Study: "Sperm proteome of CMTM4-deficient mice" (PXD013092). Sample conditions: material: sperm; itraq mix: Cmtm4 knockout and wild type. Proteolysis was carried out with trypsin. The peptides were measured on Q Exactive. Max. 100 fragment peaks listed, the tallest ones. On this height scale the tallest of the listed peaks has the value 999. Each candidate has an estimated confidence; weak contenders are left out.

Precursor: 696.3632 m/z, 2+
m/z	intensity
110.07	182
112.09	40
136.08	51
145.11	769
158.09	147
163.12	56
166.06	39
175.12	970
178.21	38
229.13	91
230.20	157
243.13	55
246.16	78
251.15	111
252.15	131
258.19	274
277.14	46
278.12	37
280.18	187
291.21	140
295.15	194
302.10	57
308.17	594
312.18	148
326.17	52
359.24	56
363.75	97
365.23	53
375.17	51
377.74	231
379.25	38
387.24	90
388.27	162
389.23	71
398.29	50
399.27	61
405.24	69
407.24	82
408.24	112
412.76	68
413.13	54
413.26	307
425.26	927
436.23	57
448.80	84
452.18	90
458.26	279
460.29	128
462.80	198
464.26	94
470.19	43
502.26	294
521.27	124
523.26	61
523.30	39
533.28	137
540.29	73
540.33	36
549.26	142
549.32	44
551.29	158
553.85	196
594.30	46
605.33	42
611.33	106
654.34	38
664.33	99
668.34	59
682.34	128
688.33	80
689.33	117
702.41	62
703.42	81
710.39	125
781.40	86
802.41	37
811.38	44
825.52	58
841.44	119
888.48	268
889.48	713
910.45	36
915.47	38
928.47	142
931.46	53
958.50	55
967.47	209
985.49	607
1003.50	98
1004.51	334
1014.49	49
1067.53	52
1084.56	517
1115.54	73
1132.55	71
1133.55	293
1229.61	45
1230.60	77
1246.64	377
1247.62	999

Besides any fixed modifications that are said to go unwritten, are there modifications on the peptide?
Yes, the peptide carries an iTRAQ 4-plex tag on the N-terminus.

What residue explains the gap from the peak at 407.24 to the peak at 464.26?
Delta = 57.02; match: glycine (G) (residue mass 57.02).

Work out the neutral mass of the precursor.
Multiplying (m/z − 1.00728) by 2 gives a neutral mass of 1390.712 Da.

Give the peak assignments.
175.12: y1 +R, 312.18: y2 +H, 425.26: y3 +I, 540.29: y4 +D, 611.33: y5 +A, 710.39: y6 +V, 841.44: y7 +M, 928.47: y8 +S, 985.49: y9 +G, 1084.56: y10 +V, 308.17: b1 +(itraq4)-Y, 407.24: b2 +V, 464.26: b3 +G, 551.29: b4 +S, 682.34: b5 +M, 781.40: b6 +V, 967.47: b8 +AD, 158.09: y1-NH3, 295.15: y2-NH3, 408.24: y3-NH3, 523.26: y4-NH3, 594.30: y5-NH3, 910.45: y8-H2O, 1067.53: y10-NH3, 389.23: b2-H2O, 533.28: b4-H2O, 664.33: b5-H2O, 280.18: a1, 379.25: a2, 523.30: a4, 654.34: a5, 251.15: int IH, 375.17: int VGSM, 110.07: imm H, 112.09: imm R-NH3, 136.08: imm Y, 145.11: tag ion

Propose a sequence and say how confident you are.
(itraq4)-YVGSMVADIHR - very high, 99%

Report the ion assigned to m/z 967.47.
The annotation at m/z 967.47 is b8, which stands for the first 8 residues (YVGSMVAD), charge 1+.

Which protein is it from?
Fructose-1,6-bisphosphatase 1 (Fbp1, Q9QXD6), residues 245 to 255.